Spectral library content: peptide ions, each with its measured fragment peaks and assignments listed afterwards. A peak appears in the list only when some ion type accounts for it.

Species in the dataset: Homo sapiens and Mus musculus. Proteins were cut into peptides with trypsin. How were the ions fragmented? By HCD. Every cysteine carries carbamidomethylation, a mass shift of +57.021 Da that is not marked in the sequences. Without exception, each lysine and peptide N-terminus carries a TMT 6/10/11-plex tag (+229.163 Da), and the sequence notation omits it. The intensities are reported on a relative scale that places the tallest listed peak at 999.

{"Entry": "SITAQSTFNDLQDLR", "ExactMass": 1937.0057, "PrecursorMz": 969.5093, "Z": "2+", "x": [158.092, 175.119, 230.170, 271.176, 288.203, 317.202, 377.148, 402.292, 403.232, 430.287, 503.340, 531.334, 574.376, 584.362, 602.372, 644.374, 702.434, 730.428, 817.461, 900.500, 918.508, 960.502, 1020.512, 1121.562, 1208.591, 1294.648, 1336.644, 1407.692, 1508.736, 1621.809, 1650.817], "rel": [40, 220, 487, 64, 999, 408, 38, 163, 42, 222, 40, 216, 46, 42, 191, 372, 56, 175, 92, 58, 74, 49, 46, 45, 93, 103, 57, 83, 102, 53, 40], "assignment": ["y1-NH3", "y1", "whole tag", "y2-NH3", "y2", "b1", "int(FND)", "a2", "y3", "b2", "a3", "b3", "a4", "b4-H2O", "b4", "y5", "a5", "b5", "b6", "b7-H2O", "b7", "precursor-H2O^2+", "y8", "y9", "y10", "b10", "y11", "y12", "y13", "y14", "b13"]}
Certainty: very strong, 99%